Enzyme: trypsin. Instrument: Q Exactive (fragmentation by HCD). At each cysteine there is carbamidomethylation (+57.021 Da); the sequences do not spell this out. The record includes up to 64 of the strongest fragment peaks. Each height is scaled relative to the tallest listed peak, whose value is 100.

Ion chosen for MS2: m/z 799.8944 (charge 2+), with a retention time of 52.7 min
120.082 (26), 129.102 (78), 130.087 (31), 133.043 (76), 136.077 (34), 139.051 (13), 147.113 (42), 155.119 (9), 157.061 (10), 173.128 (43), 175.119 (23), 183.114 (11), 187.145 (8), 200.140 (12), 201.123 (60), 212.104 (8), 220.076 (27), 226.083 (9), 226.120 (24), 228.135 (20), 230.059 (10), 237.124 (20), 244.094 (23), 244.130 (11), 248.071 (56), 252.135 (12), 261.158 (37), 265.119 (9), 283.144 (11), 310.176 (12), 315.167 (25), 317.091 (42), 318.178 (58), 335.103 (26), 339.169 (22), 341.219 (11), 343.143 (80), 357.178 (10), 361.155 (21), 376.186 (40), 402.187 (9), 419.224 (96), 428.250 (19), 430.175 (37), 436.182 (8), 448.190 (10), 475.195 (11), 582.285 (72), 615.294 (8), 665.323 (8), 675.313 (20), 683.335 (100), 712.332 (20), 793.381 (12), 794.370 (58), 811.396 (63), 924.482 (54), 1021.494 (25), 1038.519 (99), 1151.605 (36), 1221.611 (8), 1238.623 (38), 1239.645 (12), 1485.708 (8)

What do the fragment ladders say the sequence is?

For precursor m/z 799.8944 and charge 2+: neutral mass 1597.774 Da.

y ions: C-terminus first, starting mass water plus a proton (19.018):
y1 147.113: +128.095 = K
y2 261.158: +114.045 = N
y3 318.178: +57.020 = G
y4 419.224: +101.046 = T
y5 582.285: +163.061 = Y
y6 683.335: +101.050 = T
y7 811.396: +128.061 = Q
y8 924.482: +113.086 = L/I
y9 1038.519: +114.037 = N
y10 1151.605: +113.086 = L/I
y11 1238.623: +87.018 = S
Taking the last y ion from MH+ leaves 360.16 = an open gap

Starting from a proton (1.007), the b series reads from the N-terminus:
b2 201.123: +200.116 = perhaps L/I + S, or T + V (order unknown)
b3 361.155: +160.032 = C(+57.02)
b4 448.190: +87.035 = S
b6 675.313: +227.123 = perhaps A + R, or L/I + N, or Q + V (order unknown)

These steps get as far as [200.116]CSLNLQTYTGNK, leaving the gaps open. I and L are not distinguished.

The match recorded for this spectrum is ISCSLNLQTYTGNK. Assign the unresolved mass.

200.116: IS, 200.116 by calculation
Peptide mass: 1597.777 Da (calculated).

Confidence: 0.99
Peak identities: 129.102 = y1-H2O | 130.087 = y1-NH3 | 133.043 = imm(C(cam)) | 136.077 = imm(Y) | 147.113 = y1 | 173.128 = a2 | 183.114 = b2-H2O | 200.140 = internal LN-CO | 201.123 = b2 | 220.076 = internal SC-CO | 228.135 = internal LN | 230.059 = internal SC-H2O | 237.124 = internal TY-CO | 244.130 = y2-NH3 | 248.071 = internal SC | 261.158 = y2 | 265.119 = internal TY | 315.167 = internal SLN | 317.091 = internal SCS-H2O | 318.178 = y3 | 335.103 = internal SCS | 341.219 = internal LNL | 343.143 = b3-H2O | 361.155 = b3 | 419.224 = y4 | 428.250 = internal SLNL | 430.175 = b4-H2O | 436.182 = internal YTGN | 448.190 = b4 | 475.195 = internal CSLN | 582.285 = y5 | 665.323 = y6-H2O | 675.313 = b6 | 683.335 = y6 | 793.381 = y7-H2O | 794.370 = y7-NH3 | 811.396 = y7 | 924.482 = y8 | 1021.494 = y9-NH3 | 1038.519 = y9 | 1151.605 = y10 | 1221.611 = y11-NH3 | 1238.623 = y11 | 1485.708 = y13